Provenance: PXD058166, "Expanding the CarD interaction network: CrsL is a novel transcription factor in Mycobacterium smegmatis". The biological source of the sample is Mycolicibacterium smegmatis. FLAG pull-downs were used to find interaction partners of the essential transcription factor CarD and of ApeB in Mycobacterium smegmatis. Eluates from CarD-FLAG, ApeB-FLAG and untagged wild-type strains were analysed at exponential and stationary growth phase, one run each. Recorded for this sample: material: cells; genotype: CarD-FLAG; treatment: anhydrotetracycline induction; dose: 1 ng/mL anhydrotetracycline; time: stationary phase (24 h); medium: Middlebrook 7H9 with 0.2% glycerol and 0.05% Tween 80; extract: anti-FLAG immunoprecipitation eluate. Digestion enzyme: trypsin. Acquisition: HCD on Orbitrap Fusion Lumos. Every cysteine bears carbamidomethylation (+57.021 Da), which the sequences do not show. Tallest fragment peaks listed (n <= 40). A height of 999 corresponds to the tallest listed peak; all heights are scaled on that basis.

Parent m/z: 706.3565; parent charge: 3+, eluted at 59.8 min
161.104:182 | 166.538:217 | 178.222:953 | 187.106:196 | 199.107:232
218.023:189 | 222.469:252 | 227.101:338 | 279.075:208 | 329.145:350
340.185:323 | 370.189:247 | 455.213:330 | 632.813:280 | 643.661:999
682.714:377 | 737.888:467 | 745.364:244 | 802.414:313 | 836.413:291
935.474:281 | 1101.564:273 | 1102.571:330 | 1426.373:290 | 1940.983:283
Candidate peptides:
1) TSPELDPLYADLYDHVLR	low
Fragment matches: 802.41: y6, 1101.56: y9, 632.81: y10 2+, 737.89: y12 2+, 643.66: y16 3+, 1102.57: y9 M+1